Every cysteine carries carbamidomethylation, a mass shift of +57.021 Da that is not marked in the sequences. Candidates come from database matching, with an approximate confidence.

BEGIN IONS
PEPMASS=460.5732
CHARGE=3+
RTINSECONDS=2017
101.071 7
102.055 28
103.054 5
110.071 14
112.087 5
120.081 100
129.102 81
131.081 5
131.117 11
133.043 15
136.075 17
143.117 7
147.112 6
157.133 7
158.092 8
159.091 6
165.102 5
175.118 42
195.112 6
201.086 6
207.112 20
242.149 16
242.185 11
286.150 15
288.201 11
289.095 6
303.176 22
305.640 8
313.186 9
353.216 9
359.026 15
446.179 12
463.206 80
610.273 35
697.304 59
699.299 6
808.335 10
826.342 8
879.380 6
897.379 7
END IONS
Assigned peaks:
101.071,imm Q
102.055,imm E
112.087,imm R-NH3
120.081,imm F
133.043,imm C(cam)
158.092,y1-NH3
175.118,y1
201.086,internal AE
242.149,internal LQ
242.185,b2
286.150,y2-NH3
289.095,internal CQ
303.176,y2
305.640,y4²⁺
313.186,internal LQA
446.179,y3-NH3
463.206,y3
610.273,y4
697.304,y5
808.335,y6-H2O
826.342,y6
879.380,y7-H2O
897.379,y7
Sequence: LKLQAESFCQR
Conf.: 0.98
Formula: C59H98N18O18S | Monoisotopic mass: 1378.7027 Da | Intensity explained: 69% | Species: Homo sapiens | Measured neutral mass: 1378.698 Da

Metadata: Species sampled: Homo sapiens. Conditions of this sample: material: peripheral blood mononuclear cells; treatment: inflammatory stimulation; extract: nuclear proteins; method: Q Exactive LC-MS/MS. The enzyme used for digestion was trypsin. The spectra were recorded with HCD fragmentation.